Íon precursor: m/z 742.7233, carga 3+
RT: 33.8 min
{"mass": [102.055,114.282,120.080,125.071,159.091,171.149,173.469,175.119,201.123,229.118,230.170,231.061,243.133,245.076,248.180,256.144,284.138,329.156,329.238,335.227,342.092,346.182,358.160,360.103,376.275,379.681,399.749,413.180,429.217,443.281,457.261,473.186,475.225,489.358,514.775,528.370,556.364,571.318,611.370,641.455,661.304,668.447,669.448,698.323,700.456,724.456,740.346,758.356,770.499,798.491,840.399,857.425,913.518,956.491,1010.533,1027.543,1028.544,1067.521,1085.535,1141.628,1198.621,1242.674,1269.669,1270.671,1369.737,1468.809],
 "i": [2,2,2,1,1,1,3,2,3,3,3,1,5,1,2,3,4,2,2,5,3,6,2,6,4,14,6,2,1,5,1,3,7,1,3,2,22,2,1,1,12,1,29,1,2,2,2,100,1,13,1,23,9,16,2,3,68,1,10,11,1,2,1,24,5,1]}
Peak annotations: 175.119 y1, 346.182 y3, 475.225 y4, 661.304 y5, 758.356 y6, 379.681 y6^2, 857.425 y7, 429.217 y7^2, 956.491 y8, 1085.535 y9, 1198.621 y10, 329.238 b1, 443.281 b2, 556.364 b3, 669.448 b4, 798.491 b5, 913.518 b6, 1028.544 b7, 1141.628 b8, 1270.671 b9, 1369.737 b10, 1468.809 b11, 329.156 y3-NH3, 740.346 y6-H2O, 840.399 y7-NH3, 1067.521 y9-H2O, 1010.533 b7-H2O, 528.370 a3, 641.455 a4, 770.499 a5, 1242.674 a9, 201.123 int. DL-CO, 229.118 int. DL, 231.061 int. DD, 243.133 int. LE, 245.076 int. ED, 256.144 int. PW-CO, 284.138 int. PW, 342.092 int. EDD-H2O, 358.160 int. LED, 360.103 int. EDD, 413.180 int. PWE, 473.186 int. LEDD, 102.055 imm. E, 159.091 imm. W, 230.170 intact tag
Possible peptides:
1. [TMT6plex]-VNLLEDDLEVVPWENGR (99%)
PTMs: a TMT 6/10/11-plex tag on the N-terminus; Formula: C96[13C]4H157N24[15N]O32; Mass error: -2.3 ppm; Intensity explained: 91%; Bond coverage: 15 of 16; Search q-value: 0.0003; Protein match: Alpha-mannosidase (CTHT_0067100, G0SGP6); Protein's organism: Chaetomium thermophilum; Residues the ladder does not order: N15-G16

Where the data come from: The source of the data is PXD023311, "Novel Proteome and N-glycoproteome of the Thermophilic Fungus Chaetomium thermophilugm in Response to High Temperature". Sampled organism(s): Thermochaetoides thermophila. Sample details: strain: CGMCC 3.17990; material: mycelium; medium: CCM medium; time: 3 days growth; temperature: 30, 50 and 55 °C mixed in one TMT set; fraction: 7. The proteins underwent trypsin digestion. Measured on Q Exactive Plus (HCD).